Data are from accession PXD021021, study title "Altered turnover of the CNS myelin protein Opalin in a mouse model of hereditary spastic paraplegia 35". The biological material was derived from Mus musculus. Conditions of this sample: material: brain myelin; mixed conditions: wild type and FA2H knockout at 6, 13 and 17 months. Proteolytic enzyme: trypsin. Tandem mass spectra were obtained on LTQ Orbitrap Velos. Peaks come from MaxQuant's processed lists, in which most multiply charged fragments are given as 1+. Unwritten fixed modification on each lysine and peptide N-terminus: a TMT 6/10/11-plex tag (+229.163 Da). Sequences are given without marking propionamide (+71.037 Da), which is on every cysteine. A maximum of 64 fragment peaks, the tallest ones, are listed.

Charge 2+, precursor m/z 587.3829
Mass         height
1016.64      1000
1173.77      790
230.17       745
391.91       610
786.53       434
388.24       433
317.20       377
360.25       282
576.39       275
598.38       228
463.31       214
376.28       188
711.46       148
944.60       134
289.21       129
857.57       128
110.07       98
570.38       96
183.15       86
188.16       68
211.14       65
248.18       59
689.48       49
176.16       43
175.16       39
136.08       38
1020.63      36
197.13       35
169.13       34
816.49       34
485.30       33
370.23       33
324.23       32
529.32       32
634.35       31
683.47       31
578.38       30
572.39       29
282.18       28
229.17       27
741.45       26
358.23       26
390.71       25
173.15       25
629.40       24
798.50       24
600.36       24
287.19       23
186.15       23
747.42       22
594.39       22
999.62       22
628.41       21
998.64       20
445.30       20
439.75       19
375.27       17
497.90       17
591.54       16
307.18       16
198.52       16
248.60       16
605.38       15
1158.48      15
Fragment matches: 230.17 tag ion, 282.18 internal-API, 289.21 a1, 317.20 b1, 324.23 internal-PIL, 360.25 a2, 370.23 b2-H2O, 376.28 y1, 388.24 b2, 445.30 y2-H2O, 463.31 y2, 485.30 b3, 570.38 a4, 576.39 y3, 578.38 precursor-H2O 2+, 598.38 b4, 683.47 a5, 689.48 y4, 711.46 b5, 786.53 y5, 798.50 b6, 857.57 y6, 1173.77 precursor
Putative peptide: SAPILSK
Confidence: 98%
Also possible: n/a
Formula: C48[13C]8H98N10[15N]2O14
Precursor error: -1.9 ppm
Backbone bonds with an ion: 6 of 6
Observed mass: 1172.751 Da
Order not fixed by the main ion series: none